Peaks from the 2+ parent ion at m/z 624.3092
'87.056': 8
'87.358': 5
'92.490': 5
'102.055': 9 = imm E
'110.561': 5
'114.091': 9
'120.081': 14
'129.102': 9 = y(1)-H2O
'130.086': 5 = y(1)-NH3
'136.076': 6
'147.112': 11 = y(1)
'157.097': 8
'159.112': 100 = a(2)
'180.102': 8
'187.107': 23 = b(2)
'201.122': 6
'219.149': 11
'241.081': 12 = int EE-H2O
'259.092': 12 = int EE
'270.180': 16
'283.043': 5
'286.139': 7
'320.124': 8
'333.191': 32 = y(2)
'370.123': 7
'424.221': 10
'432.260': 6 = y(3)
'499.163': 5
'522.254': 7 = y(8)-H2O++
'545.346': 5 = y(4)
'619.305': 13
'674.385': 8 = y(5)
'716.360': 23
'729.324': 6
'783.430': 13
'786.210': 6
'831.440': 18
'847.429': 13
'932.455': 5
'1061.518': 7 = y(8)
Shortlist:
  SVEEEELVWK [0.99]
Modified residues: none
Molecular formula: C56H86N12O20
Precursor mass error: -3.4 ppm
Source protein: Ribosome binding protein 1a (RRBP1, A0A671YV38)
Residues: 852-861
Observed mass: 1246.604 Da
Order not fixed by the main ion series: S1-V2

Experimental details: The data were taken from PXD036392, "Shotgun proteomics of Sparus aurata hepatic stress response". The sample is from Sparus aurata. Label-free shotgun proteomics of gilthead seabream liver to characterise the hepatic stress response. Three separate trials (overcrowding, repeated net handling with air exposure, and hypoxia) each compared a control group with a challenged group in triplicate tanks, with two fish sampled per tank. Conditions of this sample: material: liver; trial: net handling; time: 45 days. Proteins were cut into peptides with trypsin. These spectra were measured on Q Exactive.